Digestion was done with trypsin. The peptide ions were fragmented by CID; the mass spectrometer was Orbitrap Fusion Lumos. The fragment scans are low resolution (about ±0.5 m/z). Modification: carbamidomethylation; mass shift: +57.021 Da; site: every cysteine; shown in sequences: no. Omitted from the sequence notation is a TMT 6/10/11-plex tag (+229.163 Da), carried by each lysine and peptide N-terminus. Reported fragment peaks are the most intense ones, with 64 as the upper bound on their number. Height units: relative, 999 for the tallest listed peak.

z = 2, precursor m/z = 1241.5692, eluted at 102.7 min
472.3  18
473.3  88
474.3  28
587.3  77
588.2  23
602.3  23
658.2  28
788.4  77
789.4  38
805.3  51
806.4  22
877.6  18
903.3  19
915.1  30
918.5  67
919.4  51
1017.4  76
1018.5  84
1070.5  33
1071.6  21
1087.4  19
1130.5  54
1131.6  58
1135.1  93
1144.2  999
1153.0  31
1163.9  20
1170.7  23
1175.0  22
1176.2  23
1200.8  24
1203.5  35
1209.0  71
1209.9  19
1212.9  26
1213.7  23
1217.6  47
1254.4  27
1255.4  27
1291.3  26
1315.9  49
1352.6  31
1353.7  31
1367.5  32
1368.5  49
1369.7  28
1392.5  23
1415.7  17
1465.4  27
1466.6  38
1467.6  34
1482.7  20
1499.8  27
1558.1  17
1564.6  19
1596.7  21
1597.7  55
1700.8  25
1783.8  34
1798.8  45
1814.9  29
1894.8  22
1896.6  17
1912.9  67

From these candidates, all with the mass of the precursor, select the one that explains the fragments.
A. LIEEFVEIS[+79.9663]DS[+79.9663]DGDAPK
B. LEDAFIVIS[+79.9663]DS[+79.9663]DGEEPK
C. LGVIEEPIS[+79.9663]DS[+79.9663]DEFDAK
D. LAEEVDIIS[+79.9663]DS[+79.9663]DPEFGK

Candidate B, LEDAFIVIS[+79.9663]DS[+79.9663]DGEEPK. Matching the b and y ions to the spectrum gives 3 for A, 15 for B, 2 for C and 5 for D.

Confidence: near certain
Peak identities:
472.3: b2
473.3: y2
474.3: y2 isotope
587.3: b3
588.2: b3 isotope
602.3: y3
658.2: b4
788.4: y5
789.4: y5 isotope
805.3: b5
806.4: b5 isotope
903.3: y6
918.5: b6
1017.4: b7
1070.5: y7
1071.6: y7 isotope
1087.4: y8-H3PO4
1130.5: b8
1254.4: y9-H3PO4
1255.4: y9-H3PO4 isotope
1352.6: y9
1353.7: y9 isotope
1367.5: y10-H3PO4
1465.4: y10
1466.6: y11-H3PO4
1467.6: y11-H3PO4 isotope
1596.7: b12-H3PO4
1912.9: y15-H3PO4